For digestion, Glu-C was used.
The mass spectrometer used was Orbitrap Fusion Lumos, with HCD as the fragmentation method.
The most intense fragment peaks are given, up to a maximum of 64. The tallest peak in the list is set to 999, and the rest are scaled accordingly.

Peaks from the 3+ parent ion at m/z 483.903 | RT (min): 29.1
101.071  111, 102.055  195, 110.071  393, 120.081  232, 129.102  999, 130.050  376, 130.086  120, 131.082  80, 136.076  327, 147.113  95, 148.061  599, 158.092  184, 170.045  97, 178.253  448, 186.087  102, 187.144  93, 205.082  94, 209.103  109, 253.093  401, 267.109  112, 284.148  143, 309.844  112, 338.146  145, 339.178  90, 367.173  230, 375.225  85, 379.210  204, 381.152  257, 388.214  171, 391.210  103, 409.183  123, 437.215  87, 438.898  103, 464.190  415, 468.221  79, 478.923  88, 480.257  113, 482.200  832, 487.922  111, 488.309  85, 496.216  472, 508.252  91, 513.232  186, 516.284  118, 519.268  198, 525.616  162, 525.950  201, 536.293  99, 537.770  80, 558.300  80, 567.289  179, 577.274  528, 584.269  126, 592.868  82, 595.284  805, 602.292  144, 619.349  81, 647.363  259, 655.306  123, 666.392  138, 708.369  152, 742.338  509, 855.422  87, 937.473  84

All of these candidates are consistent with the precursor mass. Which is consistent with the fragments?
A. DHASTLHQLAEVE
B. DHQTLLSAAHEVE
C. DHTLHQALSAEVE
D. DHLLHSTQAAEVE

The answer is B.

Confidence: 0.99
Assignments:
101.071	imm. Q
102.055	imm. E
110.071	imm. H
130.050	y_1-H2O
148.061	y_1
209.103	internal AH
253.093	b_2
267.109	internal HE
338.146	internal AHE
367.173	internal HQT
381.152	b_3
409.183	internal AAHE
437.215	internal AHEV
464.190	b_4-H2O
480.257	internal HQTL
482.200	b_4
513.232	y_4
537.770	b_10 2+
567.289	a_5
577.274	b_5-H2O
584.269	y_5
595.284	b_5
602.292	b_11 2+
655.306	y_6
708.369	b_6
742.338	y_7
855.422	y_8
937.473	b_9